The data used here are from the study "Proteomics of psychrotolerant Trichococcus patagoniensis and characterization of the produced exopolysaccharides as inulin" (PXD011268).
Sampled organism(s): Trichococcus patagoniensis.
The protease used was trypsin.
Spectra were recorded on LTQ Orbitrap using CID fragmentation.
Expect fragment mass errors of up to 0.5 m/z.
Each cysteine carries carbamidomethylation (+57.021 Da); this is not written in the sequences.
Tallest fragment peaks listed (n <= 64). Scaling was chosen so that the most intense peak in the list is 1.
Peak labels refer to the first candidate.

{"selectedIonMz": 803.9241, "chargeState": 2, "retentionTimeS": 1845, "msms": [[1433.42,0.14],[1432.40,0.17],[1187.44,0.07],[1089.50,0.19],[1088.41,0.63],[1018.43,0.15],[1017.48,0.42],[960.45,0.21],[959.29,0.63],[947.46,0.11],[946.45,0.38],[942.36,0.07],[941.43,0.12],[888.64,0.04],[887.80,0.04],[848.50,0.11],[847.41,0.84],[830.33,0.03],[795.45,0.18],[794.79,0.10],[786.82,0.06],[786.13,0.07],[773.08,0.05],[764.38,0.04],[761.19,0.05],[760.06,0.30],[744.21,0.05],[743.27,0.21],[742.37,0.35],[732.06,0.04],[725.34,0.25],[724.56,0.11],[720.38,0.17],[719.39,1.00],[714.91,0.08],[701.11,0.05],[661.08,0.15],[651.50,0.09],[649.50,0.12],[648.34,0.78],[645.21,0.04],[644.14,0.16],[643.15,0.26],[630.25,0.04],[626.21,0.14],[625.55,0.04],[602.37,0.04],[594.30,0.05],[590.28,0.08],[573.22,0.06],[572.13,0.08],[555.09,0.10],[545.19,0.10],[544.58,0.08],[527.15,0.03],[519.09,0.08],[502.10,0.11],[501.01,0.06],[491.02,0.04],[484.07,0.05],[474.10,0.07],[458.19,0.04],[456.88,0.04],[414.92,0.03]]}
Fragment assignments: y6 at 648.34, y7 +A at 719.39, y8 +K at 847.41, y9 +V at 946.45, y10 +A at 1017.48, y11 +A at 1088.41, y11++ at 545.19, y12 +V at 1187.44, y12++ at 594.30, y13++ +N at 651.50, b5 at 519.09, b6 +A at 590.28, b7 +A at 661.08, b8 +V at 760.06, b10 +KA at 959.29, b15 at 1432.40, y6-H2O at 630.25, y7-H2O at 701.11, y8-NH3 at 830.33, b5-H2O at 501.01, b5-NH3 at 502.10, b6-H2O at 572.13, b7-H2O at 643.15, b8-H2O at 742.37, b10-H2O at 941.43, a5 at 491.02, p-H2O++ at 794.79, y6 iso1 at 649.50, y7 iso1 at 720.38, b8 iso1 at 761.19, y8 iso1 at 848.50, y9 iso1 at 947.46, b10 iso1 at 960.45, y10 iso1 at 1018.43, y11 iso1 at 1089.50, b15 iso1 at 1433.42
Peptide matches:
* GTFNVAAVKAPGFGDR - 0.99
PTMs: none; Chemical formula: C72H111N21O21; Precursor mass error: +4.5 ppm; Share of listed intensity explained: 79%; Backbone bonds with an ion: 9 of 15; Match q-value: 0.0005; Protein's organism: Trichococcus patagoniensis